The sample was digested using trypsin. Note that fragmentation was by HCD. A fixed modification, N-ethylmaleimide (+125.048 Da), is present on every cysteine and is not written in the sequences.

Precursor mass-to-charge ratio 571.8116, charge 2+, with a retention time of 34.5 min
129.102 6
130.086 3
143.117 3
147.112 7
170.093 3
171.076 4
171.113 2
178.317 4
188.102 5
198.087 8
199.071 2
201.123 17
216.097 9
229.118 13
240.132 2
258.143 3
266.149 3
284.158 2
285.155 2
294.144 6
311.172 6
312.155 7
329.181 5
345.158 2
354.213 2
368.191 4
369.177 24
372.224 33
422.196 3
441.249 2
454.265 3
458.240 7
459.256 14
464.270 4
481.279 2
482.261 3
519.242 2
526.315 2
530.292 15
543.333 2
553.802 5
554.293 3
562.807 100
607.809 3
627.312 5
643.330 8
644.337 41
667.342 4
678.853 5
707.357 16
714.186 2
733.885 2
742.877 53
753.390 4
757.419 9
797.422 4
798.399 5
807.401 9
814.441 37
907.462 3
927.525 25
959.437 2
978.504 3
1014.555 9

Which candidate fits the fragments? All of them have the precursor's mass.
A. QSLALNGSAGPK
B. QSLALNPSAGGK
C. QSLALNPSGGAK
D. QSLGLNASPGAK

D, namely QSLGLNASPGAK. The counts of b and y ions that match are 9 for A, 7 for B, 7 for C and 12 for D.

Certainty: high
Fragment ions:
129.10	y1-H2O
130.09	y1-NH3
143.12	internal LG-CO
147.11	y1
171.11	internal LG
188.10	a2
198.09	b2-H2O
199.07	b2-NH3
201.12	y2-NH3
216.10	b2
258.14	y3-NH3
285.16	internal GLN
311.17	b3-H2O
312.16	b3-NH3
329.18	b3
354.21	y4-H2O
368.19	b4-H2O
369.18	b4-NH3
372.22	y4
441.25	y5-H2O
459.26	y5
464.27	y10(2+)
481.28	b5-H2O
482.26	b5-NH3
530.29	y6
562.81	prec-H2O(2+)
627.31	y7-NH3
644.34	y7
667.34	b7-NH3
753.39	b8-H2O
757.42	y8
797.42	y9-NH3
814.44	y9
907.46	b10-H2O
927.53	y10
978.50	b11-H2O
1014.56	y11